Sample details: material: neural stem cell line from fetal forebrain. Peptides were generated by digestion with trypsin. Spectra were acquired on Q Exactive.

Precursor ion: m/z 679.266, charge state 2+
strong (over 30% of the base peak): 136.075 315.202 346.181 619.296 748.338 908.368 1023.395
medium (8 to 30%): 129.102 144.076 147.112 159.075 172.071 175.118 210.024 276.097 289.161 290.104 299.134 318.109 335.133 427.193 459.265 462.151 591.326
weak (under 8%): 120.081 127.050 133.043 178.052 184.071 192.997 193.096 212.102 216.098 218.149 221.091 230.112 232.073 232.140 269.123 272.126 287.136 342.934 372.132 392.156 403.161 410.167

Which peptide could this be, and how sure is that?
NGYDC[+57.0215]EC[+57.0215]LGGGR
Certainty: high, 99%

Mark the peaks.
immonium C(cam) = 133.043 | immonium Y = 136.075 | a2 = 144.076 | b2 = 172.071 | y1 = 175.118 | internal GY-CO = 193.096 | internal GY = 221.091 | y2 = 232.140 | y3 = 289.161 | b3-NH3 = 318.109 | b3 = 335.133 | y4 = 346.181 | internal EC[+57.0215]L = 403.161 | y5 = 459.265 | y6 = 619.296 | y7 = 748.338 | y8 = 908.368 | y9 = 1023.395

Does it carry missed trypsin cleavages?
Zero.

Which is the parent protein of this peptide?
14 kDa phosphohistidine phosphatase (Phpt1, Q9DAK9), residues 66 to 77.

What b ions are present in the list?
b2 and b3.